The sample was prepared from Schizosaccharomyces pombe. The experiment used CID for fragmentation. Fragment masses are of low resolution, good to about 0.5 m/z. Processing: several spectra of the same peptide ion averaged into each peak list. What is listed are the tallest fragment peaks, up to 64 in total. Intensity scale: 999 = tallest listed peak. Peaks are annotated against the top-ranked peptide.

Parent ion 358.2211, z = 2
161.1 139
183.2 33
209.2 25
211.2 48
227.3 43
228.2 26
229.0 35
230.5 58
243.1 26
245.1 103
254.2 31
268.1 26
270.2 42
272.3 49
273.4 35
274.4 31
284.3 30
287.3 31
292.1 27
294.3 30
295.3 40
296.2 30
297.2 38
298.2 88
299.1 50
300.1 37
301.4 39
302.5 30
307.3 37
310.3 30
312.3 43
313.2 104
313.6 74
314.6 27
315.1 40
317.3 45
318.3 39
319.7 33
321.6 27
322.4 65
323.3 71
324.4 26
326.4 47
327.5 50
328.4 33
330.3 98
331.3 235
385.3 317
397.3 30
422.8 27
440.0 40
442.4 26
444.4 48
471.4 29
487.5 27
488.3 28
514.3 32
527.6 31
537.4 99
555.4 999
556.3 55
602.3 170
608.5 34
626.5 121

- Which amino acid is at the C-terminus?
  Alanine, symbol A.

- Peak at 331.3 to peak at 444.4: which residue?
  Peak-to-peak difference 113.1; matches leucine or isoleucine (L/I), residue mass 113.1.

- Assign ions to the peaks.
  161.1 [y2+] | 331.3 [y4+] | 444.4 [y5+] | 272.3 [b3+] | 385.3 [b4+] | 442.4 [b5+] | 555.4 [b6+] | 626.5 [b7+] | 254.2 [b3-H2O+] | 537.4 [b6-H2O+] | 608.5 [b7-H2O+] | 556.3 [b6+ M+1]

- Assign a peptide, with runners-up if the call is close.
  * ASILGIAA (0.99)

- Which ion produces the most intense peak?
  You are looking at b6+ at m/z 555.4, which corresponds to the first 6 residues (ASILGI), charge 1+.